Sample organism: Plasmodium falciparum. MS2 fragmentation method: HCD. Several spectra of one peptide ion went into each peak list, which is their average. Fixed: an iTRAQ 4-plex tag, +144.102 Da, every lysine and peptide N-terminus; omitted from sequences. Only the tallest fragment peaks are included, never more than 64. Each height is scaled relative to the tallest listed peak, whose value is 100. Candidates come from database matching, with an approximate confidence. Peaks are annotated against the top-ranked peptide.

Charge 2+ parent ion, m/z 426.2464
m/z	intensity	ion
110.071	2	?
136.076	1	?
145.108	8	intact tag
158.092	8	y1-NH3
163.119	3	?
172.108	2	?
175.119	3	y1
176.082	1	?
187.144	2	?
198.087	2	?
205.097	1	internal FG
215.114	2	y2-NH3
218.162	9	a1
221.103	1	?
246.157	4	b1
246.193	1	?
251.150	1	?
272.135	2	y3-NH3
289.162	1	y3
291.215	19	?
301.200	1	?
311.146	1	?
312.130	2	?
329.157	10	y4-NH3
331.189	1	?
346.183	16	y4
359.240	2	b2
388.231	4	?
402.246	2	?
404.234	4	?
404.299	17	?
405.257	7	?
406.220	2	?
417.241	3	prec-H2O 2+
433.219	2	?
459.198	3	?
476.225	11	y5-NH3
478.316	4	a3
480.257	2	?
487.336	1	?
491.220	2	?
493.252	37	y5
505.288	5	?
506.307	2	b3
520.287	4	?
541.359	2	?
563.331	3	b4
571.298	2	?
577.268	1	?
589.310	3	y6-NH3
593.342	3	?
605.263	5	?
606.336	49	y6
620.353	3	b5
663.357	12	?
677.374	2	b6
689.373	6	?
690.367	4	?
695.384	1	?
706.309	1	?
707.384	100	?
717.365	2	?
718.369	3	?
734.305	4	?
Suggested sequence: TLFGGGR, near certain, 99%
PTMs: only the fixed ones
Chemical formula: C35[13C]3H62N11[15N]O10
Theoretical neutral mass: 850.4783 Da
Bond coverage: 6 of 6